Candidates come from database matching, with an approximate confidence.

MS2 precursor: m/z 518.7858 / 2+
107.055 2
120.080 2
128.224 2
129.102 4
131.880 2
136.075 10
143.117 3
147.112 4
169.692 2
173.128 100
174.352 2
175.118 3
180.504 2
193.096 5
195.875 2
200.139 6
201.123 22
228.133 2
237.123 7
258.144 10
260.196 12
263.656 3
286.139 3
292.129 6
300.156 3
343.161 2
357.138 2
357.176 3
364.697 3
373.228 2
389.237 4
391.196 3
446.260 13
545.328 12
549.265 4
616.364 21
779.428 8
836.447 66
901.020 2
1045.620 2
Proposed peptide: SLGYAVGELK - 99%
Molecular formula: C47H77N11O15
Theoretical neutral mass: 1035.5601 Da
Matched intensity: 84%
From protein: SusC-like TonB-dependent receptor (Fjoh_2711, A5FGE4)
Species: Flavobacterium johnsoniae
Observed mass: 1035.557 Da
Residues whose order the peaks leave open: S1-L2
Assigned peaks: 129.102 [y1-H2O]; 136.075 [immonium Y]; 147.112 [y1]; 173.128 [a2]; 201.123 [b2]; 228.133 [int AVG]; 258.144 [b3]; 260.196 [y2]; 286.139 [int VGE]; 292.129 [int GYA]; 300.156 [int GEL]; 357.176 [int AVGE]; 389.237 [y3]; 391.196 [int GYAV]; 446.260 [y4]; 545.328 [y5]; 616.364 [y6]; 779.428 [y7]; 836.447 [y8]

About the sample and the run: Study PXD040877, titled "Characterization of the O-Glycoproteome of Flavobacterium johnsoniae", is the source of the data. The sample analysed here came from Flavobacterium johnsoniae UW101. Experimental condition: strain: UW101; extract: SDS-PAGE gel bands, trypsin digest. The peptides come from proteins digested with trypsin. Instrument of acquisition: Orbitrap Fusion Lumos.